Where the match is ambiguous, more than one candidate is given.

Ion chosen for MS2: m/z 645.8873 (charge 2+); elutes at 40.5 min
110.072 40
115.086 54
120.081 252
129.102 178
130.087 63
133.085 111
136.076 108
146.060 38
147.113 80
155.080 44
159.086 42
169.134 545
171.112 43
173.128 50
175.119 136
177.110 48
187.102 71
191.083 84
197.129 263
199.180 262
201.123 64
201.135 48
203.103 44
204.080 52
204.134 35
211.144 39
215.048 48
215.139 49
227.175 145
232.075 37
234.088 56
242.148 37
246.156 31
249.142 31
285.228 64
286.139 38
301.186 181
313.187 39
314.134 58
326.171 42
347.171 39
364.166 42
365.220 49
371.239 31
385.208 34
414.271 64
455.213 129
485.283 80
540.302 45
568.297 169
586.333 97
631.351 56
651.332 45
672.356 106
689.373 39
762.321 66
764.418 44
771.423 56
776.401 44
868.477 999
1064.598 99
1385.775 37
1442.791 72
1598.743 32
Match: ILPVPVEELPGK, probability 99%
Molecular formula: C61H103N13O17
Calculated mass: 1289.7595 Da
Precursor error: +0.4 ppm
Intensity explained: 43%
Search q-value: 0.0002
From protein: Rhodanese domain-containing protein (LOC112280635, A9SZ30)
Position in protein: 296-307
Neutral mass: 1289.760 Da
Order taken from the database: P3-V4
Interpreted peaks:
110.072 40 none
115.086 54 none
120.081 252 none
129.102 178 y1-H2O
130.087 63 y1-NH3
133.085 111 none
136.076 108 none
146.060 38 none
147.113 80 y1
155.080 44 none
159.086 42 none
169.134 545 none
171.112 43 none
173.128 50 none
175.119 136 none
177.110 48 none
187.102 71 none
191.083 84 none
197.129 263 none
199.180 262 a2
201.123 64 none
201.135 48 none
203.103 44 none
204.080 52 none
204.134 35 y2
211.144 39 none
215.048 48 none
215.139 49 none
227.175 145 b2
232.075 37 none
234.088 56 none
242.148 37 none
246.156 31 none
249.142 31 none
285.228 64 none
286.139 38 none
301.186 181 y3
313.187 39 none
314.134 58 none
326.171 42 int(PVE)
347.171 39 none
364.166 42 none
365.220 49 none
371.239 31 none
385.208 34 none
414.271 64 y4
455.213 129 int(PVEE)
485.283 80 none
540.302 45 none
568.297 169 int(PVEEL)
586.333 97 none
631.351 56 none
651.332 45 int(PVPVEE)
672.356 106 y6
689.373 39 none
762.321 66 none
764.418 44 none
771.423 56 y7
776.401 44 none
868.477 999 y8
1064.598 99 y10
1385.775 37 none
1442.791 72 none
1598.743 32 none

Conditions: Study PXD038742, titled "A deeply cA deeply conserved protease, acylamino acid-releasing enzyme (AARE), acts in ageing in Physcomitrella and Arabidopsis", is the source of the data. Recorded for this sample: organism: Physcomitrella patens. Proteins were cut into peptides with trypsin. Instrument | Q Exactive.